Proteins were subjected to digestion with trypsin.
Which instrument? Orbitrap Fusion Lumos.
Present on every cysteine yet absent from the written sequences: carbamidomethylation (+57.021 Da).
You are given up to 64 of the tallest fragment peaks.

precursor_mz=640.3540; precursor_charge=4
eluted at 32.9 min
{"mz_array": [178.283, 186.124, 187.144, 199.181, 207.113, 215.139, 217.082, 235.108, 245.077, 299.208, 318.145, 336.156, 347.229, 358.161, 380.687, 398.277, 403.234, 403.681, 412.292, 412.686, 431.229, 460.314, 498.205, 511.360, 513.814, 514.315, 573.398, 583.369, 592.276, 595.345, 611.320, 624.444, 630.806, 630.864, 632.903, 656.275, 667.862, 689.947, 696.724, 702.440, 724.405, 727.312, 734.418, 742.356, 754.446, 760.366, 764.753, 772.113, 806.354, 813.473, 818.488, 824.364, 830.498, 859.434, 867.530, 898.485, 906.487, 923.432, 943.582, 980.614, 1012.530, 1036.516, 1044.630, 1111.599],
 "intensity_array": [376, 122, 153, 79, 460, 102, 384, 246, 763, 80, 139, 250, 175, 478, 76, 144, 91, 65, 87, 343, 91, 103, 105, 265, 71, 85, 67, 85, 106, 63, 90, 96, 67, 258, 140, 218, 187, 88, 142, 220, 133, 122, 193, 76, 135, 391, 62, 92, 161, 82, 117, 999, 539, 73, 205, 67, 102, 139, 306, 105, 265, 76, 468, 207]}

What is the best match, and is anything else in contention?
DELLGLKENVIIGKLVPAGTGM[Oxidation]M[Oxidation]K (prob. 0.99)

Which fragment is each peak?
int(GK) (186.12), a2 (217.08), b2 (245.08), int(GLK) (299.21), b3 (358.16), y8-CH4SO²⁺ (380.69), int(GKLV) (398.28), y8-H2O²⁺ (403.68), int(LGLK) (412.29), y8²⁺ (412.69), y4 (498.21), y6-CH4SO (592.28), y12²⁺ (611.32), y6 (656.28), y13²⁺ (667.86), y20³⁺ (696.72), y14²⁺ (724.41), y7 (727.31), y21³⁺ (734.42), y8-CH4SO (760.37), y22³⁺ (772.11), y8-H2O (806.35), b15²⁺ (818.49), y8 (824.36), y9-CH4SO (859.43), b8 (898.49), y9 (923.43), b9 (1012.53), y10 (1036.52), b10 (1111.60)